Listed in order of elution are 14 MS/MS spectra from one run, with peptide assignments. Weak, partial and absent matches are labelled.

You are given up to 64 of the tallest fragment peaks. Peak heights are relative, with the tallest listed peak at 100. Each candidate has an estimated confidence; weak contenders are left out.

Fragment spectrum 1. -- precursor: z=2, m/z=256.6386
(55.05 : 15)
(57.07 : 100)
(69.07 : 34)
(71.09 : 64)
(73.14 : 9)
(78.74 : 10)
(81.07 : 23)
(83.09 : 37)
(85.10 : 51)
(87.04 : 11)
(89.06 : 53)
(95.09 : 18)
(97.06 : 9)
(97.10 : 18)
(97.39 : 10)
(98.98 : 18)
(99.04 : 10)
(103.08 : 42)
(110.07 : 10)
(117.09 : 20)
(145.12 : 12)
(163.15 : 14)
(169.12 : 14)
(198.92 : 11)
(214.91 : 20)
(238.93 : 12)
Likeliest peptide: unidentified

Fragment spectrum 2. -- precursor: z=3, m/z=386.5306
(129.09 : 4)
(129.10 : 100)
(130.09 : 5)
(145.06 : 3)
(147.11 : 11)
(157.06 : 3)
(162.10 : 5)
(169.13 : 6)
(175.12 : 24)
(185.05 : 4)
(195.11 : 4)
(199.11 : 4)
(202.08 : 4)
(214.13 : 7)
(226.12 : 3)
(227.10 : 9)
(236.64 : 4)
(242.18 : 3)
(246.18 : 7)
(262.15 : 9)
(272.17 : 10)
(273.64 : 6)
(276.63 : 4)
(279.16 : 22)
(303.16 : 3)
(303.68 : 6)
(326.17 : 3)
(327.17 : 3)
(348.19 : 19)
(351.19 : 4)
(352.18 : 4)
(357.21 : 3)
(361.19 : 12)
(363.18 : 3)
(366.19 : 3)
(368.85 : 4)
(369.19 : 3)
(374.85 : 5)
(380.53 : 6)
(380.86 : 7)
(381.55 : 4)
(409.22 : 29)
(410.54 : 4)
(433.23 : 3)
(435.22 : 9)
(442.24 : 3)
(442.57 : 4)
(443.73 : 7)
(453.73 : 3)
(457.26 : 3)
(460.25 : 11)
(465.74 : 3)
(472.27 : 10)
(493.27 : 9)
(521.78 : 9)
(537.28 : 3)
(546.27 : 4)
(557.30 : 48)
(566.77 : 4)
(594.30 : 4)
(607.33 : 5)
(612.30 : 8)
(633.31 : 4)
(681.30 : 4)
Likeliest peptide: no confident match

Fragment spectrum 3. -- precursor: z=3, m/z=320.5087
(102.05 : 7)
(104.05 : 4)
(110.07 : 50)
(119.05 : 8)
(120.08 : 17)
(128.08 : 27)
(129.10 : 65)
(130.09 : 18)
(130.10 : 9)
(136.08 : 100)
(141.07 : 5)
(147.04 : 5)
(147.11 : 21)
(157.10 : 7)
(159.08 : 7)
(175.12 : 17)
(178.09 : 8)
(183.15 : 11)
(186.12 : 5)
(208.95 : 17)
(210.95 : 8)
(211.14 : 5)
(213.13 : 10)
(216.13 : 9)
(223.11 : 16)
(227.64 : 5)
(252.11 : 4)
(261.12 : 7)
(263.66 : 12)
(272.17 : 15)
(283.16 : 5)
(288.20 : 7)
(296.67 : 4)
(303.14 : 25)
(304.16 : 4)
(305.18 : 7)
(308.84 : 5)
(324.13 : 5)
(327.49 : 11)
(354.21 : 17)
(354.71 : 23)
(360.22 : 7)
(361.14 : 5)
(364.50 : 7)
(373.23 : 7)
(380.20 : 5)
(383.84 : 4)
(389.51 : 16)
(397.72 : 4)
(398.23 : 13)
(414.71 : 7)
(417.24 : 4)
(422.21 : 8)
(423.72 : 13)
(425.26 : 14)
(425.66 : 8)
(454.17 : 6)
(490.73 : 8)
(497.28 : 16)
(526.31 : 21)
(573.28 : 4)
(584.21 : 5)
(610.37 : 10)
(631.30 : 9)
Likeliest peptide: not identified

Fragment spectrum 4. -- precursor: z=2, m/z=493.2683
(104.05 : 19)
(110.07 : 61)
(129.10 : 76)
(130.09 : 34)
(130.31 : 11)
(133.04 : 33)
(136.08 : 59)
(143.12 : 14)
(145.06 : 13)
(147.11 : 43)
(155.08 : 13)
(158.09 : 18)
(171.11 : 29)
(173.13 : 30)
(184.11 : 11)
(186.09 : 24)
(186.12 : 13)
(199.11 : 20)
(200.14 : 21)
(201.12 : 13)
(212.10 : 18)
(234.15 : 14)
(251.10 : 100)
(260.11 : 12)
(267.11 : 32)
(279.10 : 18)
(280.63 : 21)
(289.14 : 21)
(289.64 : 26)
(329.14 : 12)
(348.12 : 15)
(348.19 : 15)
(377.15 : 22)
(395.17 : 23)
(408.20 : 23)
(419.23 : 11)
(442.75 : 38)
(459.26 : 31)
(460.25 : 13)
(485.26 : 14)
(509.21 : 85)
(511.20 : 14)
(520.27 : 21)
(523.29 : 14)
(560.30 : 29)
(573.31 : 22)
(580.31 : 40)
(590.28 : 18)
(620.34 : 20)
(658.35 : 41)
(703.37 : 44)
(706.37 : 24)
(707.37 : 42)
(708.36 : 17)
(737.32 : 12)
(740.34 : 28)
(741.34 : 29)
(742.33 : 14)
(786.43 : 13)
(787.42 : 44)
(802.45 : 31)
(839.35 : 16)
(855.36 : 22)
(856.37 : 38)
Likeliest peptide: TPNITPNTK [medium]
Annotation:
* 129.10 = y1-H2O
* 130.09 = y1-NH3
* 147.11 = y1
* 171.11 = a2
* 199.11 = b2
* 442.75 = y8^2
* 459.26 = y4
* 560.30 = y5
* 787.42 = y7
Another precursor seems to contribute: HEQNIDC[Carbamidomethyl]GGGYVK (3+, m/z 492.89): b2 267.11, b3 395.17, b4 509.21, y5 523.29, y6 580.31, b6 737.32, y7 740.34, y8 855.36

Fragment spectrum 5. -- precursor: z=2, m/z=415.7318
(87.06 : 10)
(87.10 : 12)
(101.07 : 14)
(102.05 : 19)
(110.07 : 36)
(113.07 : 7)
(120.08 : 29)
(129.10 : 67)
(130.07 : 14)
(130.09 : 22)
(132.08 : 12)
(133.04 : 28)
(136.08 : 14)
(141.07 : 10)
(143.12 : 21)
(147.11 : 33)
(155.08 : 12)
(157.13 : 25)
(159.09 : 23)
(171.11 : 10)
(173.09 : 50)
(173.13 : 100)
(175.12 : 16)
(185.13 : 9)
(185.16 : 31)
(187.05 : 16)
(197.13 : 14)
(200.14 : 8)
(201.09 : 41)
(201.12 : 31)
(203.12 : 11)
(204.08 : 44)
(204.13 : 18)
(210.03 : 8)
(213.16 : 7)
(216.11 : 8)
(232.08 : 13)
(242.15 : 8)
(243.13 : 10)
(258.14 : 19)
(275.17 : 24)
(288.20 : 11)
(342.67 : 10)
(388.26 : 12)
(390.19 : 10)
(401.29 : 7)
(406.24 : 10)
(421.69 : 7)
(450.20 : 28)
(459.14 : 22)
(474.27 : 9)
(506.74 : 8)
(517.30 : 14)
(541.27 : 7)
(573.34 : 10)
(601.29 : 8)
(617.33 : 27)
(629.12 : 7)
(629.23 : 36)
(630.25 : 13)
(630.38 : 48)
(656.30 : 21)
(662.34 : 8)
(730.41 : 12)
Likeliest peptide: AELEIQK [low]; else AELELQK [low]
Annotation for the leading candidate:
* 101.07 = Imm-Q
* 102.05 = Imm-E
* 129.10 = y1-H2O
* 130.09 = y1-NH3
* 147.11 = y1
* 173.09 = a2
* 201.09 = b2
* 258.14 = y2-NH3
* 275.17 = y2
* 388.26 = y3
* 517.30 = y4
* 630.38 = y5

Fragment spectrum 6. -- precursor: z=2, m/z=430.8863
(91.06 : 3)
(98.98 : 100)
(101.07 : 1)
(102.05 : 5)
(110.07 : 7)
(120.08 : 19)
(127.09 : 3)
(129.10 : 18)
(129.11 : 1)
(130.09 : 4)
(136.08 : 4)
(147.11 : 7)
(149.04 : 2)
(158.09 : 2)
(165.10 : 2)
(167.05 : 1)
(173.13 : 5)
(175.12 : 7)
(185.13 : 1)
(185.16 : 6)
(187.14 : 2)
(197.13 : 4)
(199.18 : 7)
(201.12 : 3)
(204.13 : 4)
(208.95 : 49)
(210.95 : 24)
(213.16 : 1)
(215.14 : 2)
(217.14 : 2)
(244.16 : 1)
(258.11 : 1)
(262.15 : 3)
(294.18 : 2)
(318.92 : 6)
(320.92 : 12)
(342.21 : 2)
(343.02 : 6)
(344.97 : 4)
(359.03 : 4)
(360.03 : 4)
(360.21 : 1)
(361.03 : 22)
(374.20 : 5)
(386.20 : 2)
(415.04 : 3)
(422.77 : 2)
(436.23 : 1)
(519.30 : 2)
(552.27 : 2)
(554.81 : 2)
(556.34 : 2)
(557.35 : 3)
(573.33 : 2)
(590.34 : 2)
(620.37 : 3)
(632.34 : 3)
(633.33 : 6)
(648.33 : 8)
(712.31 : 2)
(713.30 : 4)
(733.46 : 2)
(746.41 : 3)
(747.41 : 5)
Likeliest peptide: not identified

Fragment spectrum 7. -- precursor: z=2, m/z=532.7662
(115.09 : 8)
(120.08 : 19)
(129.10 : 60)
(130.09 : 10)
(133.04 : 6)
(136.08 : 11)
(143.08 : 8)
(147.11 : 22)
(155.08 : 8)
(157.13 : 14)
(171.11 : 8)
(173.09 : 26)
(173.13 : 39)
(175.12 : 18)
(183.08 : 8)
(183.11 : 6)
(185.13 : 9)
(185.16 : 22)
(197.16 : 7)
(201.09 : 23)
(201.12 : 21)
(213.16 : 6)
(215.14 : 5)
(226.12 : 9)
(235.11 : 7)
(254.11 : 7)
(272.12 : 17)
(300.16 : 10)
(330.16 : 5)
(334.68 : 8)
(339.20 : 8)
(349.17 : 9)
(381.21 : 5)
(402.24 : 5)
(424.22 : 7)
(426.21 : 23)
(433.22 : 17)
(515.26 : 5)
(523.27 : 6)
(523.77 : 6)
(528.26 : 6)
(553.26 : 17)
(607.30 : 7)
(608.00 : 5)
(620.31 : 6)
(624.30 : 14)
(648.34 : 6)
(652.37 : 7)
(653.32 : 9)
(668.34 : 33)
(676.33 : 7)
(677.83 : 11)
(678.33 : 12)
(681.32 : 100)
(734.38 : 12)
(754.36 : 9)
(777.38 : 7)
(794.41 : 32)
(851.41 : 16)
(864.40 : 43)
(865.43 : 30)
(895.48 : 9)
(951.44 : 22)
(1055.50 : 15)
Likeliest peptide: LSSEEMAGLK [fairly high]
Modified residues: none
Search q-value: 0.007
From protein: tRNA (uracil-5-)-methyltransferase homolog A (Trmt2a, G3HEQ2)
Protein positions: 338-347
Species: Cricetulus griseus
Annotation:
* 129.10 = y1-H2O
* 130.09 = y1-NH3
* 147.11 = y1
* 173.13 = a2
* 183.11 = b2-H2O
* 201.12 = b2
* 648.34 = y6
* 777.38 = y7
* 864.40 = y8
* 951.44 = y9

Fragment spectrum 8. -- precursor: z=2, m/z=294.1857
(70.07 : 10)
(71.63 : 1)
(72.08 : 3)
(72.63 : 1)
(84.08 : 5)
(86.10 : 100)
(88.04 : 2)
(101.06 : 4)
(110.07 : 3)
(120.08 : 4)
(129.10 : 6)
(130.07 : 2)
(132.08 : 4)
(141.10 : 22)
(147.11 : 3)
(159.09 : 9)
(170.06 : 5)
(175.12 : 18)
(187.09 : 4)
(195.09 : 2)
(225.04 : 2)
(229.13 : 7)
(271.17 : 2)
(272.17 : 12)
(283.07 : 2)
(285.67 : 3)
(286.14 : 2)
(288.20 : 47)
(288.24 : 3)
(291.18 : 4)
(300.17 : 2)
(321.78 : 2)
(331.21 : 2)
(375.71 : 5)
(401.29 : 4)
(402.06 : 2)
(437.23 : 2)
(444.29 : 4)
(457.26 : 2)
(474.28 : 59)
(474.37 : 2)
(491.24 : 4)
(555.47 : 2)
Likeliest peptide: no peptide assigned

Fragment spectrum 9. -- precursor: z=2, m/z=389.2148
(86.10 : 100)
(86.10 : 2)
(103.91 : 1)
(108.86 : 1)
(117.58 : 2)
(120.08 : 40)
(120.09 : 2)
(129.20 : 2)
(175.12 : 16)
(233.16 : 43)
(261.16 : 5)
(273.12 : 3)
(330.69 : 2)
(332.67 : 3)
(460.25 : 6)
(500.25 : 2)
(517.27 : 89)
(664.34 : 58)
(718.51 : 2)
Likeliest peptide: IFGGLDR [medium]
Annotation:
* 86.10 = Imm-L/I
* 120.08 = Imm-F
* 175.12 = y1
* 233.16 = a2
* 261.16 = b2
* 273.12 = y2-NH3
* 332.67 = y6^2
* 460.25 = y4
* 517.27 = y5
* 664.34 = y6

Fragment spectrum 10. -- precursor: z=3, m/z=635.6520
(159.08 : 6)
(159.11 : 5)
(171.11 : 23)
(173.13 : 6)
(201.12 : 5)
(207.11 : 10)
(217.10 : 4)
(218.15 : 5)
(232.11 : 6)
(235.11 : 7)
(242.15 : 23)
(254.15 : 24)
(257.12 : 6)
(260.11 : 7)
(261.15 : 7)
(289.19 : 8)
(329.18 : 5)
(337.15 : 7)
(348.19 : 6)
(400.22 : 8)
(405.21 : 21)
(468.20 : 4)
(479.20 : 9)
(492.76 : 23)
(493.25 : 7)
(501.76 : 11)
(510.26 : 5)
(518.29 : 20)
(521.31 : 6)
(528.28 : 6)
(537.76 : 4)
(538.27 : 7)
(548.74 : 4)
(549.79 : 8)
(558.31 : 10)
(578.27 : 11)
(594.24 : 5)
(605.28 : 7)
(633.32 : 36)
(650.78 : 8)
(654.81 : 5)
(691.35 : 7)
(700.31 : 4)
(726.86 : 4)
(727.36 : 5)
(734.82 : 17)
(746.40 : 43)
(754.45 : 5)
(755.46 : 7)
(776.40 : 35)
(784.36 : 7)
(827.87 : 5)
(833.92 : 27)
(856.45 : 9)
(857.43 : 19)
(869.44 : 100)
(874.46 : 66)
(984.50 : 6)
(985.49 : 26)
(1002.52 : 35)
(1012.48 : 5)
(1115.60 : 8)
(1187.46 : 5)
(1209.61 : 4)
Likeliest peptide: unassigned

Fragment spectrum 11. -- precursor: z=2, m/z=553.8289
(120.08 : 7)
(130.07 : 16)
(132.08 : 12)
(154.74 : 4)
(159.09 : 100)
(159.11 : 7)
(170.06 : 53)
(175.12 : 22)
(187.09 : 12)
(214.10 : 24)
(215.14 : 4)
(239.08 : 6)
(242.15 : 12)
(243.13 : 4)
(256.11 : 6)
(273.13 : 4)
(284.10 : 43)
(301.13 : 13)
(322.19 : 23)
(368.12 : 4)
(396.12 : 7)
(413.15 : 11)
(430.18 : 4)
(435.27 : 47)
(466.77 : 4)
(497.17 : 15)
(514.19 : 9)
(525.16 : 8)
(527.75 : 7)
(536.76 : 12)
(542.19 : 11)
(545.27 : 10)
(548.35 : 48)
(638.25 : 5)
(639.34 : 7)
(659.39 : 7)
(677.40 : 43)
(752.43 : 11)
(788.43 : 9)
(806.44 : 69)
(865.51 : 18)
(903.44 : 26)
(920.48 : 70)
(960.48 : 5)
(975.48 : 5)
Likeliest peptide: TLSKEILFR [fairly high]
Modified residues: none
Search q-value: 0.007
From protein: Spermatogenesis-defective protein 39 homolog (Vipas39, G3H639)
Protein positions: 205-213
Species: Cricetulus griseus
Annotation:
* 120.08 = Imm-F
* 175.12 = y1
* 215.14 = b2
* 322.19 = y2
* 435.27 = y3
* 466.77 = b8^2
* 548.35 = y4
* 659.39 = y5-H2O
* 677.40 = y5

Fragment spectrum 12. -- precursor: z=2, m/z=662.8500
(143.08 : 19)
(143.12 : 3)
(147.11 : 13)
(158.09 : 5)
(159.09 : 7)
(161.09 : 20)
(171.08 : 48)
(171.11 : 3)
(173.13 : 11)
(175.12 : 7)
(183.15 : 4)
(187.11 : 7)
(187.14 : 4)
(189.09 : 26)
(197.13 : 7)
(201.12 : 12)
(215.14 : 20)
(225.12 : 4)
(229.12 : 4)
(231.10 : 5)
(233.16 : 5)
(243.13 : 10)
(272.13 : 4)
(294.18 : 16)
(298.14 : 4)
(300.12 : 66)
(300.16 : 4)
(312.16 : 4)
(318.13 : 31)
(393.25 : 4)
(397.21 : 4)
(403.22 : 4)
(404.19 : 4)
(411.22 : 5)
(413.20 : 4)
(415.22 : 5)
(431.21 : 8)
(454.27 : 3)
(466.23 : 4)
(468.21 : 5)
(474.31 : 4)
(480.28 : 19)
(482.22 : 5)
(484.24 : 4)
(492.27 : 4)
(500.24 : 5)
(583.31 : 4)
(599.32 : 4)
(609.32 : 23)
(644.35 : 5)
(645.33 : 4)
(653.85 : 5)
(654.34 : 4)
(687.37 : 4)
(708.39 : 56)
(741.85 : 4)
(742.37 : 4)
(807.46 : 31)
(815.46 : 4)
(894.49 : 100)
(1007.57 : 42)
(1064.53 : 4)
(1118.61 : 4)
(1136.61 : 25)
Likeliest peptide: unassigned

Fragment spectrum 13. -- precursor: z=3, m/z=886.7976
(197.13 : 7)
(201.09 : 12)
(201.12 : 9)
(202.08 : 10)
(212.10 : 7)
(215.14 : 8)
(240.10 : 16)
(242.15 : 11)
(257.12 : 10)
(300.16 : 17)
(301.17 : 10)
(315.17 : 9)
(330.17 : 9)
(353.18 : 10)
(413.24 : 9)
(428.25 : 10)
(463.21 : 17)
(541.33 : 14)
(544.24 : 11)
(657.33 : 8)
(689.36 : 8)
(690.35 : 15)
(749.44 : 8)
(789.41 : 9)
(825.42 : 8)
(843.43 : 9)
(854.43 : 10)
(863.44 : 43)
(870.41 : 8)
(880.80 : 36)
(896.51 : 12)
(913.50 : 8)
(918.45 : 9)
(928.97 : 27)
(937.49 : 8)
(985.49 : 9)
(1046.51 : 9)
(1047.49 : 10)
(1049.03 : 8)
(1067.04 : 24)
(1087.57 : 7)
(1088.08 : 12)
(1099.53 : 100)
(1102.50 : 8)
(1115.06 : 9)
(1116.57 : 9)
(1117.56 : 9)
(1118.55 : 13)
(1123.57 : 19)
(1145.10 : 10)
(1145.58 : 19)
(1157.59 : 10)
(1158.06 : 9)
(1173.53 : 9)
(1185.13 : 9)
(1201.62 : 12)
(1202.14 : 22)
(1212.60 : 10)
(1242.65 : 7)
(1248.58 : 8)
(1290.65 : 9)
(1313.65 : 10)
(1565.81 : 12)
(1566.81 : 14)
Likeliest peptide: QQLDSTIGIHPVC[Carbamidomethyl]AEIFTTLSVTK [medium]
Annotation:
* 240.10 = b2-NH3
* 257.12 = b2
* 353.18 = b3-NH3
* 749.44 = y7
* 825.42 = b8-H2O
* 843.43 = b8
* 880.80 = parent-H2O^3
* 896.51 = y8
* 1087.57 = y20^2
* 1088.08 = y20^2 M+1
* 1145.10 = y21^2
* 1201.62 = y22^2
* 1565.81 = y14
* 1566.81 = y14 M+1

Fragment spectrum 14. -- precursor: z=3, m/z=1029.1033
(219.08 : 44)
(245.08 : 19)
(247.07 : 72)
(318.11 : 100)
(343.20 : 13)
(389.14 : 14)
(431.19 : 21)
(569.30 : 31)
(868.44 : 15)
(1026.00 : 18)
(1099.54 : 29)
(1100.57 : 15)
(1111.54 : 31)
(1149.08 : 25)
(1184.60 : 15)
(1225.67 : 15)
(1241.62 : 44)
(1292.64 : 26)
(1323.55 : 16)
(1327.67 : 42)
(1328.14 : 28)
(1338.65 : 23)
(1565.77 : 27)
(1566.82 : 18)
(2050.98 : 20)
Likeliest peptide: unknown

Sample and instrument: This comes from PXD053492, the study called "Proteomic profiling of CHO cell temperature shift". The analysed material came from Cricetulus griseus. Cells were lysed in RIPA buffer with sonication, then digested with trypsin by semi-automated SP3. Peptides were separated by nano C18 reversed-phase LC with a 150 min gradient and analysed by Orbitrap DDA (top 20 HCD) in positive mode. Experimental condition: strain: CHO-K1 (monoclonal antibody producing); material: cells; medium: SFM-II; treatment: temperature shift to 31 °C. Digestion enzyme: trypsin. MS instrument: Orbitrap Eclipse | fragmentation: HCD.